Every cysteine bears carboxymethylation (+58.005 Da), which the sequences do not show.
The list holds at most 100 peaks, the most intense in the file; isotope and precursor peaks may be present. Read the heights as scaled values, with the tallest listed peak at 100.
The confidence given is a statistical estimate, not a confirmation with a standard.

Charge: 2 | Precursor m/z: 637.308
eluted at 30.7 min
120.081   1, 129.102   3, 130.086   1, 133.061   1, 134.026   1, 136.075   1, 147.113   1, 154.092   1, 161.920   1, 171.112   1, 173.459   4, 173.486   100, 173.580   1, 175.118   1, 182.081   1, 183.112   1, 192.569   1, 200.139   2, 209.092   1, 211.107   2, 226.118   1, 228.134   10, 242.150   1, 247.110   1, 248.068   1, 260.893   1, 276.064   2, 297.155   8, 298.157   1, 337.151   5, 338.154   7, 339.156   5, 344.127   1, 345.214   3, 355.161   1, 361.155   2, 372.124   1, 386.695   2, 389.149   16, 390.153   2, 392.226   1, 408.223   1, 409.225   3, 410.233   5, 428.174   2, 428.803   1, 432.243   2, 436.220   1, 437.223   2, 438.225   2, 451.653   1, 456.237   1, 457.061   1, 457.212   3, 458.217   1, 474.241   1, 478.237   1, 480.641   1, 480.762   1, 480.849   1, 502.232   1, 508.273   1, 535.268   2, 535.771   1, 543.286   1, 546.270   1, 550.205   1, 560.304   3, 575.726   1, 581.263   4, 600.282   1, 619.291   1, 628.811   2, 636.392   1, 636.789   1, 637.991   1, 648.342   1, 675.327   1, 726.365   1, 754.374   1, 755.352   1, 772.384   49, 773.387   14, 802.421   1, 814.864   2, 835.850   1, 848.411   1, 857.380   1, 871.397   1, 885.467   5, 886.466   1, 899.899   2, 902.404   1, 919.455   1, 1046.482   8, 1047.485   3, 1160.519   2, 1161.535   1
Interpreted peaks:
y1-H2O	129.102
y1-NH3	130.086
y1	147.113
a2	200.139
b2-NH3	211.107
b2	228.134
y3	345.214
a3	361.155
b3-NH3	372.124
y7 2+	386.695
b3	389.149
b3 M+1	390.153
y4	432.243
a4	474.241
b4	502.232
y5	560.304
y6	675.327
y7-H2O	754.374
y7-NH3	755.352
y7	772.384
y7 M+1	773.387
y8	885.467
y8 M+1	886.466
y9	1046.482
y9 M+1	1047.485
y10	1160.519
Top hit: INCIPDQSPTK (0.99)
Chemical formula: C53H88N14O20S; Backbone bonds with an ion: 9 of 10; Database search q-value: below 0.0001; Residues whose order the peaks leave open: P9-T10

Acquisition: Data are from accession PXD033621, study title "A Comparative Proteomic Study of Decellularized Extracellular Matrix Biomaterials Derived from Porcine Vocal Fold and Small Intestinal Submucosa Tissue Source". The material is from Sus scrofa. The sample was digested using trypsin. Measurements were performed with Orbitrap Fusion as the instrument.